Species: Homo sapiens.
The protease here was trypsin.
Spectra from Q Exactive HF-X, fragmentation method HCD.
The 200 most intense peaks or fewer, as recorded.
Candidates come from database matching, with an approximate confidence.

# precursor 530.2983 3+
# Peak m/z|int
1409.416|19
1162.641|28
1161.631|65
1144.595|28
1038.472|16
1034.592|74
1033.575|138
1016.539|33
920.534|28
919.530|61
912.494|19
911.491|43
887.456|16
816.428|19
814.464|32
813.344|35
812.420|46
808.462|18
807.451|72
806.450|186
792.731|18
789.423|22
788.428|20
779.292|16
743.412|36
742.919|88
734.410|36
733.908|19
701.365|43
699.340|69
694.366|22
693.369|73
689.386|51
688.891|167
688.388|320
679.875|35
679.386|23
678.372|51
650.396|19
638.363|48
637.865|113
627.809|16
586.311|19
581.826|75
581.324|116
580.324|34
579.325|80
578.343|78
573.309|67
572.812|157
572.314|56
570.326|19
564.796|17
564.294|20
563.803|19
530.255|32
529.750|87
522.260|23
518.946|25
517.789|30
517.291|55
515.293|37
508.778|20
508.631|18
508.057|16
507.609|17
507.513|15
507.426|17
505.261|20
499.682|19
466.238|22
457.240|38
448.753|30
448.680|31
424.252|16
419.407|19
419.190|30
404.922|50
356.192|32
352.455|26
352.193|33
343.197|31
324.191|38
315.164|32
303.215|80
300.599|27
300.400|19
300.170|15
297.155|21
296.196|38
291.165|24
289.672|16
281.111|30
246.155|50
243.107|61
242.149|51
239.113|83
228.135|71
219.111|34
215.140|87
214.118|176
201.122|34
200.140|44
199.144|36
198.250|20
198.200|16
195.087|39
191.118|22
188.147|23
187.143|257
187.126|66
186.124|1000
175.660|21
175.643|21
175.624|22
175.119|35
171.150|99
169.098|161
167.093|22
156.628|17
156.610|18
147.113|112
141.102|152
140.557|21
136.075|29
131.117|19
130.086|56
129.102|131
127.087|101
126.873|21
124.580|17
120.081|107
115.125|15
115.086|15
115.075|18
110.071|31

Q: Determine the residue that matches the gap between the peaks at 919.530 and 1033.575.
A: Observed difference: 114.045. Matching residue: asparagine (N). Residue mass: 114.043.

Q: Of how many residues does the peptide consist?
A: 13 amino acid residues.

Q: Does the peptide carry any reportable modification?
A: No, none to report.

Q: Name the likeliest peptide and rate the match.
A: {"NVTLQNIIDRFQK": "99%"}

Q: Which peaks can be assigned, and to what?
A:
* 120.081 = imm(F)
* 129.102 = y1-H2O
* 130.086 = y1-NH3
* 147.113 = y1
* 186.124 = a2
* 187.126 = a2 13C
* 187.143 = internal-TL-CO
* 188.147 = internal-TL-CO 13C
* 200.140 = internal-NI-CO
* 201.122 = internal-VT
* 214.118 = b2
* 215.140 = internal-TL
* 228.135 = internal-NI
* 242.149 = internal-LQ
* 243.107 = internal-QN
* 289.672 = y4++
* 297.155 = b3-H2O
* 315.164 = b3
* 343.197 = internal-TLQ
* 356.192 = internal-LQN
* 457.240 = internal-TLQN
* 508.778 = y8-NH3++
* 517.291 = y8++
* 517.789 = y8++ 13C
* 572.314 = y9-H2O++
* 572.812 = y9-NH3++
* 573.309 = y9-NH3++ 13C
* 578.343 = y4
* 581.324 = y9++
* 581.826 = y9++ 13C
* 637.865 = y10++
* 638.363 = y10++ 13C
* 679.386 = y11-H2O++
* 679.875 = y11-NH3++
* 688.388 = y11++
* 688.891 = y11++ 13C
* 689.386 = y11++ 13C2
* 693.369 = y5
* 694.366 = y5 13C
* 788.428 = y6-H2O
* 789.423 = y6-NH3
* 806.450 = y6
* 807.451 = y6 13C
* 919.530 = y7
* 920.534 = y7 13C
* 1016.539 = y8-NH3
* 1033.575 = y8
* 1144.595 = y9-NH3
* 1161.631 = y9
* 1162.641 = y9 13C

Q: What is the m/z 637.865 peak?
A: The annotation at m/z 637.865 is y10++, which stands for the last 10 residues (LQNIIDRFQK), charge 2+.

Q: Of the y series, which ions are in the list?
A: y1, y4, y5, y6, y7, y8, y9, y10 and y11.

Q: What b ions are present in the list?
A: b2 and b3.

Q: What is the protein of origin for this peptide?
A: E3 ubiquitin-protein ligase Midline-1 (MID1, O15344), residues 76 to 88 (other genes whose proteins hold it: 1).